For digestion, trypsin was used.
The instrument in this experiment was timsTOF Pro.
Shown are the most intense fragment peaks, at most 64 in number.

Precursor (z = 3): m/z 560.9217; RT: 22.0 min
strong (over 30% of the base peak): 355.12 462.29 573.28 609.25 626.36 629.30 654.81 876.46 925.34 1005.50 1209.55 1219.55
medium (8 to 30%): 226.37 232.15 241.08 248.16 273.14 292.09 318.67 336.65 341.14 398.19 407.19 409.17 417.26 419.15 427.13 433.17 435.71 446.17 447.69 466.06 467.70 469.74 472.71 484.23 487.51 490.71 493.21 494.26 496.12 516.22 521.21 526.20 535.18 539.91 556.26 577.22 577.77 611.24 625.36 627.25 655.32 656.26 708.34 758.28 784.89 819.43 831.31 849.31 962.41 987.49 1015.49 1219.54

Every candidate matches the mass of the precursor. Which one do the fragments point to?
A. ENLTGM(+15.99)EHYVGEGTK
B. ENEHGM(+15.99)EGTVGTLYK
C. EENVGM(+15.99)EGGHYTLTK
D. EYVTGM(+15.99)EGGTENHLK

EENVGM(+15.99)EGGHYTLTK, labeled C. Looking at matched b and y ions, we get 1 for A, 1 for B, 8 for C and 0 for D.

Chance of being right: 99%
Explained peaks:
241.08: b2-18
248.16: y2
355.12: b3-18
462.29: y4
625.36: y5
654.81: y12(2+)
819.43: y7
876.46: y8
987.49: y9-18
1005.50: y9
1209.55: y11